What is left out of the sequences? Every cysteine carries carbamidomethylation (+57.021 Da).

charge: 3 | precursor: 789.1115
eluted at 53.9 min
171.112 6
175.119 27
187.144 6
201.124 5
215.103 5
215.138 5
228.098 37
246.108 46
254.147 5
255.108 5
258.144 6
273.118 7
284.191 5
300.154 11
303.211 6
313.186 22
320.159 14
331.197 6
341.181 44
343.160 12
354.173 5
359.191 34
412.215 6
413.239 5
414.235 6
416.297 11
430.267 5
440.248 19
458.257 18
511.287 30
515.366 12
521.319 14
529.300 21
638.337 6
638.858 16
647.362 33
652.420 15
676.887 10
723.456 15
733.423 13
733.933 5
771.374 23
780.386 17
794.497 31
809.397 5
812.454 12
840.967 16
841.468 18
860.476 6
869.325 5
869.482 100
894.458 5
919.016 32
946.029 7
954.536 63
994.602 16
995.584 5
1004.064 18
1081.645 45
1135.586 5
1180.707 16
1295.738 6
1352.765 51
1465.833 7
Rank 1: SGTLVAVGGGTIGDVSTVAAHVLKR
Reliability: 0.99
Mods: none
Molecular formula: C102H177N31O33
Precursor mass error: +0.1 ppm
Share of listed intensity explained: 78%
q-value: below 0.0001
Species: Myxococcus xanthus
Fragment annotation:
mz,ion
869.482,y18^2+
954.536,y20^2+
1352.765,y13
246.108,b3
1081.645,y10
341.181,b4-18
228.098,b3-18
359.191,b4
919.016,y19^2+
794.497,y7
511.287,b6-18
175.119,y1
529.300,b6
440.248,b5-18
458.257,b5
1004.064,y21^2+
841.468,y17^2+ 13C
994.602,y9
1180.707,y11
840.967,y17^2+
723.456,y6
652.420,y5
733.423,y14^2+
812.454,y16^2+
515.366,y4
416.297,y3
676.887,y13^2+
273.118,int GGGT
1465.833,y14
946.029,y20-17^2+
303.211,y2
860.476,y18-18^2+
1295.738,y12
187.144,int TL-28
331.197,a4
171.112,int VA
430.267,a5
215.138,int TL
201.124,int TV
215.103,int DV

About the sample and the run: Source species: Myxococcus xanthus DK 1622. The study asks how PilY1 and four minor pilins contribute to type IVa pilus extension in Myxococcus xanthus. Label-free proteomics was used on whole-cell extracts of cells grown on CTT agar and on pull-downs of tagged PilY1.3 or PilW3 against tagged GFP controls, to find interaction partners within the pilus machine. Experimental condition: strain: DK1622 derivative. Digestion enzyme: trypsin. Data acquired on Q Exactive.